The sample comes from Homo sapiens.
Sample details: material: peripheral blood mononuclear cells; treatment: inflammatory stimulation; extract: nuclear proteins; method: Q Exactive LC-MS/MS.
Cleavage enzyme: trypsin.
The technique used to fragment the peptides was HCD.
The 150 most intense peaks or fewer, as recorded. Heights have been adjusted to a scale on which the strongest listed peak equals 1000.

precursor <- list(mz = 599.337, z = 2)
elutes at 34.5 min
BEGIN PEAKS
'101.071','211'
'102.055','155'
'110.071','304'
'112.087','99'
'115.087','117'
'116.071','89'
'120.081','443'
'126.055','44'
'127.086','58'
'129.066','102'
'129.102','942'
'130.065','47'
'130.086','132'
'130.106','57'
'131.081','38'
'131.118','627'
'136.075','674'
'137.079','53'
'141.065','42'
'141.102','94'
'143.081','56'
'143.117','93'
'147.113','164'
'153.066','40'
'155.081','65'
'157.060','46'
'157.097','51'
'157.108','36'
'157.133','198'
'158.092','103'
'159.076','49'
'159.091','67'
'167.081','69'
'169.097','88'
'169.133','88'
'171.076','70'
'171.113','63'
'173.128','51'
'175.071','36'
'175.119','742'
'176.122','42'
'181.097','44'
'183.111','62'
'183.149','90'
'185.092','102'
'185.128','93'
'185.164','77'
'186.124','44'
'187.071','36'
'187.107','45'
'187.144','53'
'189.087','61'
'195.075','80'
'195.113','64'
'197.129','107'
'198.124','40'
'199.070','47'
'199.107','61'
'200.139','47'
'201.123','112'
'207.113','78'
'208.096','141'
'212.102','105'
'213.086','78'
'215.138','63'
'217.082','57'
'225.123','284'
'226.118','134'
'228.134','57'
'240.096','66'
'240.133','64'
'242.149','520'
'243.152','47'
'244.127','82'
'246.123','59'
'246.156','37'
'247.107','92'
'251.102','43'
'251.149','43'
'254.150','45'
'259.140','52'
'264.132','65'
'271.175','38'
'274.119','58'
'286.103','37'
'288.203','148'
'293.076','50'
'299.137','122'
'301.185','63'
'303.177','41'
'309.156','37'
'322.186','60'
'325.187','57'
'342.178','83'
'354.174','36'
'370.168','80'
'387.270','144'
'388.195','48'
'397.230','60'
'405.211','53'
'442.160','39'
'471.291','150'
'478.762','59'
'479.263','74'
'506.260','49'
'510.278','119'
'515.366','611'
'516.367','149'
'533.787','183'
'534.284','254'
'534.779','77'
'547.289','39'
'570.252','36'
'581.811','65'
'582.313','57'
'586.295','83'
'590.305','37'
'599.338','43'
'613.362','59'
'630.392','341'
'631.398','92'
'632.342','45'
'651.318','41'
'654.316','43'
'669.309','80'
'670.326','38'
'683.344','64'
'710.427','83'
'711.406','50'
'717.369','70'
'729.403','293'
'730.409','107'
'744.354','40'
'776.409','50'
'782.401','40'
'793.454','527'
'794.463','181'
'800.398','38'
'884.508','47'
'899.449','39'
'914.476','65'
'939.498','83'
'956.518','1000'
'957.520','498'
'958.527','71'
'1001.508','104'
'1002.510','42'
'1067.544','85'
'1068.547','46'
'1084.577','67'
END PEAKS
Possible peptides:
1. LQYYDKVLR (prob. 99%)
Modifications: none | Molecular formula: C56H88N14O15 | Theoretical neutral mass: 1196.6554 Da | Bond coverage: 8 of 8 | Species: Homo sapiens | Order taken from the database: none
Assignments:
Imm-Q	101.071
Imm-R-NH3	112.087
Imm-Y	136.075
Imm-Y isotope	137.079
y_1-H2O	157.108
y_1-NH3	158.092
y_1	175.119
y_1 isotope	176.122
b_2-NH3	225.123
b_2	242.149
b_2 isotope	243.152
internal-DK	244.127
y_2-NH3	271.175
y_2	288.203
y_3	387.270
y_6++	397.230
b_3	405.211
internal-YYD	442.160
y_7++	478.762
internal-YDKV	506.260
y_4	515.366
y_4 isotope	516.367
y_8-H2O++	533.787
y_8-NH3++	534.284
internal-YYDK	570.252
y_5-NH3	613.362
y_5	630.392
y_5 isotope	631.398
y_6	793.454
y_6 isotope	794.463
y_7-NH3	939.498
y_7	956.518
y_7 isotope	957.520
y_7 2nd isotope	958.527
y_8-NH3	1067.544
y_8-NH3 isotope	1068.547
y_8	1084.577